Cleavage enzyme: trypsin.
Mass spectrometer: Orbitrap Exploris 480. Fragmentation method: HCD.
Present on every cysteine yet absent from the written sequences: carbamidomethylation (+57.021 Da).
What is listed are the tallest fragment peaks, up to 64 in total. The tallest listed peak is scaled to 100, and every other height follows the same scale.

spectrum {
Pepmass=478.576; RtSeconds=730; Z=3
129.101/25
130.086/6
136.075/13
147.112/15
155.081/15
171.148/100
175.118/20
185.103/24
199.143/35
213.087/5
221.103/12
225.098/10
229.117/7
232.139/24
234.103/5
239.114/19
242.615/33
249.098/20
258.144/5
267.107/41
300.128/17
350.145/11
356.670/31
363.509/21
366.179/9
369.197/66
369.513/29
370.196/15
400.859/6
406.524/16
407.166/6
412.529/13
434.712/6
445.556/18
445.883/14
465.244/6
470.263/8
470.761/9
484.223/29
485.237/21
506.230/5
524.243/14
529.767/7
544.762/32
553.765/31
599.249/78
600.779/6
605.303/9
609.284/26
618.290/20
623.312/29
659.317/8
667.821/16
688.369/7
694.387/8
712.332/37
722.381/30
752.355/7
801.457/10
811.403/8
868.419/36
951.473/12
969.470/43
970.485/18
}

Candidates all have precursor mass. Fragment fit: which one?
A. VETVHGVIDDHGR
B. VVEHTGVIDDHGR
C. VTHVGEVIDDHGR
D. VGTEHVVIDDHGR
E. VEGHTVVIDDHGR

Candidate B: VVEHTGVIDDHGR. Matched b and y ions per candidate: 17 for A, 22 for B, 14 for C, 16 for D and 16 for E.

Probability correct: 0.99
Peak assignments: a2 = 171.148 | y5 = 599.249 | y3 = 369.197 | y9 = 969.470 | int. EH = 267.107 | y6 = 712.332 | y8 = 868.419 | b2 = 199.143 | y4²⁺ = 242.615 | y10-H2O²⁺ = 544.762 | y10²⁺ = 553.765 | y6²⁺ = 356.670 | b7 = 722.381 | b6 = 623.312 | y4 = 484.223 | y10³⁺ = 369.513 | y11-H2O²⁺ = 609.284 | y2 = 232.139 | y3²⁺ = 185.103 | y9²⁺ = 485.237 | y1 = 175.118 | int. EH-H2O = 249.098 | y11²⁺ = 618.290 | int. HT = 239.114 | y5²⁺ = 300.128 | y12²⁺ = 667.821 | y11³⁺ = 412.529 | int. HT-H2O = 221.103 | b6-H2O = 605.303 | y7 = 811.403 | a7 = 694.387 | int. VE = 229.117 | y8²⁺ = 434.712 | b4 = 465.244 | int. TGV = 258.144 | y4-NH3²⁺ = 234.103